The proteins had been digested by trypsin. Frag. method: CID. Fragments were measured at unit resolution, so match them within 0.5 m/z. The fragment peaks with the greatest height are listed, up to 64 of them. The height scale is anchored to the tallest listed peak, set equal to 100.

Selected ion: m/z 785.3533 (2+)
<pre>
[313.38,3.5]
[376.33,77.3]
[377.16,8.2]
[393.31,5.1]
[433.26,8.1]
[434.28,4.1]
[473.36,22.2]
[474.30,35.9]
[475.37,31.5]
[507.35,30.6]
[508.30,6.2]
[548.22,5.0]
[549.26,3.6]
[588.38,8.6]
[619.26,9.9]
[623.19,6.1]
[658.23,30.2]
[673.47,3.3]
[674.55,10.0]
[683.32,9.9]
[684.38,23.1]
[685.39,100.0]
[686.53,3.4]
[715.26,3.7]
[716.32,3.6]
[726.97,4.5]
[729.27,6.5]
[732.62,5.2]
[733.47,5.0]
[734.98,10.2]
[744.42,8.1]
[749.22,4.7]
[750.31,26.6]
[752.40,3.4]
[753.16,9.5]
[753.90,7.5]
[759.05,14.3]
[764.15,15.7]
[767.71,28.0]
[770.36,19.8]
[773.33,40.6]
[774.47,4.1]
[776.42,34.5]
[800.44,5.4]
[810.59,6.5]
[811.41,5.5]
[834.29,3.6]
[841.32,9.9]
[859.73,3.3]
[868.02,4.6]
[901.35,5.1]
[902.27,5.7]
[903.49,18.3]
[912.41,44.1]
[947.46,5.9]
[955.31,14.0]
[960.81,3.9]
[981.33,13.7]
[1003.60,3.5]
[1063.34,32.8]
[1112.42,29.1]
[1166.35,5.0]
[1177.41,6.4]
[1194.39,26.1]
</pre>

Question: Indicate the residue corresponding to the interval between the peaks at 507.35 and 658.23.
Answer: The step is 150.88; cysteine (C) with trioxidation has residue mass 150.99 and matches it.

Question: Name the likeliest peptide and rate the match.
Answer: {"(+229.16)-YDDM(+15.99)AAC(+47.98)MK(+229.16)": "90%"}

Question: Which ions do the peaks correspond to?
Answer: y1 = 376.33, y1 M+1 = 377.16, b1 = 393.31, y6^2 = 474.30, y2 = 507.35, b2 = 508.30, b3 = 623.19, y3 = 658.23, y4 = 729.27, b4-H2O = 752.40, b4 = 770.36, p-H2O^2 = 776.42, y5 = 800.44, b5 = 841.32, b6 = 912.41, y6 = 947.46, b7 = 1063.34, b8 = 1194.39

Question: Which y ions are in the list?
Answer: y1, y2, y3, y4, y5 and y6.